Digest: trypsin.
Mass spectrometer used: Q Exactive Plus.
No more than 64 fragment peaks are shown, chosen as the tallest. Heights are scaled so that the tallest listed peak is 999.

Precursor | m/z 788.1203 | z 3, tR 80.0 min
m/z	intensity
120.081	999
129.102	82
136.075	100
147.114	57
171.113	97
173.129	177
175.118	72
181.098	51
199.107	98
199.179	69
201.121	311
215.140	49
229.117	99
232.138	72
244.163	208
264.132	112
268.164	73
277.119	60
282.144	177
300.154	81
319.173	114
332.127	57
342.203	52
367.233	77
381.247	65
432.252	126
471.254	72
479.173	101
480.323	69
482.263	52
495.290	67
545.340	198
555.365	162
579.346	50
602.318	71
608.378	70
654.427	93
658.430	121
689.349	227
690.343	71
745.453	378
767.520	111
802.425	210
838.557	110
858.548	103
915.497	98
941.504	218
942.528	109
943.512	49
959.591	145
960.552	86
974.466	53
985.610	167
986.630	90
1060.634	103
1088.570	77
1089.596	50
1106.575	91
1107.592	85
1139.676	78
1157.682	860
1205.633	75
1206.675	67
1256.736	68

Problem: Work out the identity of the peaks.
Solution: imm. F (120.081) | y11 (1157.682) | y7 (745.453) | internal-IS (201.121) | b10-H2O (941.504) | y5 (545.340) | internal-IS-CO (173.129) | internal-PTT-H2O (282.144) | y9 (959.591) | y4 (432.252) | y6 (658.430) | y3 (319.173) | y8 (858.548) | y10 (1060.634) | imm. Y (136.075) | internal-PT (199.107) | internal-AV (171.113) | b11 (1106.575) | internal-PTT (300.154) | y11-H2O (1139.676) | b11-H2O (1088.570) | internal-PAVV (367.233) | b12 (1205.633) | internal-PAV (268.164) | y1 (175.118) | y2 (232.138) | b7 (608.378) | b5 (480.323) | y12 (1256.736) | internal-PAVVGA (495.290) | b4 (381.247) | internal-PT-H2O (181.098) | y11++ (579.346) | internal-TI (215.140)

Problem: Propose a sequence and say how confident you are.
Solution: LPAVVGASYTFVPTTISIILSGR (confidence 99%)

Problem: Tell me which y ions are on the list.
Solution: y1, y2, y3, y4, y5, y6, y7, y8, y9, y10, y11 and y12.

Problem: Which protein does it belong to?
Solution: Nucleobase-ascorbate transporter 6 (NAT6, Q27GI3), residues 97 to 119 (other genes whose proteins hold it: 2).

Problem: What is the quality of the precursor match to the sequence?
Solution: The calculated m/z is 788.1175, so the error is +3.5 ppm.

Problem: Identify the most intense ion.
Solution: It is imm. F at m/z 120.081: the immonium ion of phenylalanine.